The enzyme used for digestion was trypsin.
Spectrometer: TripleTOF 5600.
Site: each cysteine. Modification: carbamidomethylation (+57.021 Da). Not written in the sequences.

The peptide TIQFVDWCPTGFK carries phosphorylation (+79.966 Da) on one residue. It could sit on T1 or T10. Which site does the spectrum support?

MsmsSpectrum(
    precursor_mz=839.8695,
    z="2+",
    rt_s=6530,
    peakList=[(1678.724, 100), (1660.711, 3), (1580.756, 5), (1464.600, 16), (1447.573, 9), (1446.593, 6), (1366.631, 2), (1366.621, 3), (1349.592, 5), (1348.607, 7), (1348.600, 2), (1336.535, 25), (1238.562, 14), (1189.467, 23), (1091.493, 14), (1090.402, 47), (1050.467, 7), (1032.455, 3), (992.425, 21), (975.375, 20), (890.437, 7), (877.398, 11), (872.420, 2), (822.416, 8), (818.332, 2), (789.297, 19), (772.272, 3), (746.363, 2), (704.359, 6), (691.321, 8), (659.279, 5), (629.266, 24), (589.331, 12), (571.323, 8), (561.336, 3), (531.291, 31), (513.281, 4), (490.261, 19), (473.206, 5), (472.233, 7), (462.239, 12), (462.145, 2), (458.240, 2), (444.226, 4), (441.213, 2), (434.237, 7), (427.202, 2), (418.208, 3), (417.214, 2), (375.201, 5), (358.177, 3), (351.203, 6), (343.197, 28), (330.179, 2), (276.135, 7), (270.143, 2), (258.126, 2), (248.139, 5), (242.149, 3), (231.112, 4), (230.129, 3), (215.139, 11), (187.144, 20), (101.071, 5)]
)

Site = T10; peptide = TIQFVDWCPT(+79.97)GFK. The ion evidence from b3 at 343.197, y8 at 1090.402 and y10 at 1336.535 matches a modified T10 and not a modification on T1.

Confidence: almost certain
Peak identities: y3 +GFK (351.203) | y5 +PT(+79.97) (629.266) | y6 +C (789.297) | y7 +W (975.375) | y8 +D (1090.402) | y9 +V (1189.467) | y10 +F (1336.535) | y11 +Q (1464.600) | b2 +TI (215.139) | b3 +Q (343.197) | b4 +F (490.261) | b5 +V (589.331) | b6 +D (704.359) | b7 +W (890.437) | b8 +C (1050.467) | y4-H3PO4 (434.237) | y5-H3PO4 (531.291) | y6-H3PO4 (691.321) | y6-NH3 (772.272) | y7-H3PO4 (877.398) | y8-H3PO4 (992.425) | y9-H3PO4 (1091.493) | y10-H3PO4 (1238.562) | y11-H3PO4 (1366.621) | y11-H2O (1446.593) | y11-NH3 (1447.573) | b5-H2O (571.323) | b7-H2O (872.420) | b8-H2O (1032.455) | a2 (187.144) | a5 (561.336) | parent (1678.724) | int(IQ) (242.149) | int(QF-CO) (248.139) | int(QF) (276.135) | int(QFV) (375.201) | int(DWC) (462.145) | imm. Q (101.071)